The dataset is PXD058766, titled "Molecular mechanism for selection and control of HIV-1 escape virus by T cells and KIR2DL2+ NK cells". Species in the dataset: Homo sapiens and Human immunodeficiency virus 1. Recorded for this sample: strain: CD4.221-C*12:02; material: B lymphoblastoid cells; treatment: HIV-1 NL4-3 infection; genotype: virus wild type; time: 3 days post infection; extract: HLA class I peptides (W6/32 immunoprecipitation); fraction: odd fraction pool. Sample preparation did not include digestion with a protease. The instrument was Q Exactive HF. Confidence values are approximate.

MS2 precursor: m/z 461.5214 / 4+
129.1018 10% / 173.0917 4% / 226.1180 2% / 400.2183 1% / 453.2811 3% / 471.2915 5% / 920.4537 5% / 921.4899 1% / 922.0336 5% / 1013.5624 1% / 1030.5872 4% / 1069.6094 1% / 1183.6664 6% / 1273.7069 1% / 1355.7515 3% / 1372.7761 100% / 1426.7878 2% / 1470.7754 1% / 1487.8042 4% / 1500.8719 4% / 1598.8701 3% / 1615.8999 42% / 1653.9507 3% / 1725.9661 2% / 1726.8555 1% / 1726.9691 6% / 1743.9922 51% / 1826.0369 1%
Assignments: 173.0917: y2; 453.2811: b4-H2O; 471.2915: b4; 922.0336: precursor++; 1069.6094: y10; 1355.7515: y12-NH3; 1372.7761: y12; 1470.7754: y13-NH3; 1487.8042: y13; 1500.8719: b12; 1598.8701: y14-NH3; 1615.8999: y14; 1653.9507: b14-NH3; 1726.9691: y15-NH3; 1743.9922: y15
ID: VKKDFRSVRLRDLGPG, probability 90%
PTMs: none | Molecular formula: C81H139N27O22 | Calculated monoisotopic mass: 1842.0588 Da | Mass error: -1.2 ppm | Explained intensity: 86% | Protein match: Agrin (AGRN, O00468) | Residues: 1182-1197 | Organism: Homo sapiens | Precursor neutral mass: 1842.056 Da | Residues whose order the peaks leave open: F5-R6, S7-D12, L13-G14, P15-G16